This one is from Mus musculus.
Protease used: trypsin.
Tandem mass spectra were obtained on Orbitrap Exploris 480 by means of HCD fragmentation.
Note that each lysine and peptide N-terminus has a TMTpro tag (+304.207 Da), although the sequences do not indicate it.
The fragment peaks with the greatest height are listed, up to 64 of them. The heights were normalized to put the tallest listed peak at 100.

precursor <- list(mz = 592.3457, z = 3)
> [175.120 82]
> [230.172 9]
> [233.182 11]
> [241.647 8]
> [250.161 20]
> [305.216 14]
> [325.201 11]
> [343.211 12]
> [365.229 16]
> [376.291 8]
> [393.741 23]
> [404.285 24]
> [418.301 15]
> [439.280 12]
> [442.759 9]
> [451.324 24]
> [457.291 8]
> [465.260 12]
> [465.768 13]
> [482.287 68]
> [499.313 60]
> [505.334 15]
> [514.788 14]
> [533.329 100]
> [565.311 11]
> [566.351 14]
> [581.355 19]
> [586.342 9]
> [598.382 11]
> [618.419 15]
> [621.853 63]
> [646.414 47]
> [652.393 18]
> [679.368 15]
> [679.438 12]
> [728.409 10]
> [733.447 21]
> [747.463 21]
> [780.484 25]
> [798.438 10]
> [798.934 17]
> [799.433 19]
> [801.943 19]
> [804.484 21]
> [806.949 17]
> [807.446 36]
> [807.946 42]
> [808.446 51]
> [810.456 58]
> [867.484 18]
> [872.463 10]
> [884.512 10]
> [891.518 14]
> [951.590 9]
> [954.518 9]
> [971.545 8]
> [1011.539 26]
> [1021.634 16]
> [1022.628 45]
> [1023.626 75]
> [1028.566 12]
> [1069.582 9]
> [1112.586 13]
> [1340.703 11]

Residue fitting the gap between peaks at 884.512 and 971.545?
The spacing comes out at 87.033. That corresponds to serine (S), residue mass 87.032.

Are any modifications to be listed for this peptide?
No, none to report.

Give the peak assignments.
175.12  y1
241.65  y4-NH3^2
250.16  y4^2
305.22  cleaved tag
325.20  int. PAR
418.30  b1
442.76  y9^2
482.29  y4-NH3
499.31  y4
505.33  a2
514.79  y11^2
533.33  b2
565.31  y12^2
581.36  y5-NH3
586.34  prec-H2O^3
598.38  y5
618.42  a3
621.85  y13^2
646.41  b3
652.39  y6-NH3
679.37  y14^2
747.46  b4
804.48  b5
810.46  y8-NH3
867.48  y9-NH3
884.51  y9
891.52  b6
954.52  y10-NH3
971.55  y10
1011.54  y11-NH3
1028.57  y11
1112.59  y12-NH3
1340.70  y14-NH3

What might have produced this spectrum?
#1 LDLTGSGGTAVPARR (0.99)

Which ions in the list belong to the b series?
b1, b2, b3, b4, b5 and b6.

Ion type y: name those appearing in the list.
y1, y4, y5, y9, y10, y11, y12, y13 and y14.

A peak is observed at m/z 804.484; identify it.
The peak at m/z 804.484 is assigned to b5, which represents the first 5 residues (LDLTG), charge 1+.

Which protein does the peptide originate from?
Heat shock 70 kDa protein 12A (Hspa12a, Q8K0U4), residues 626 to 640.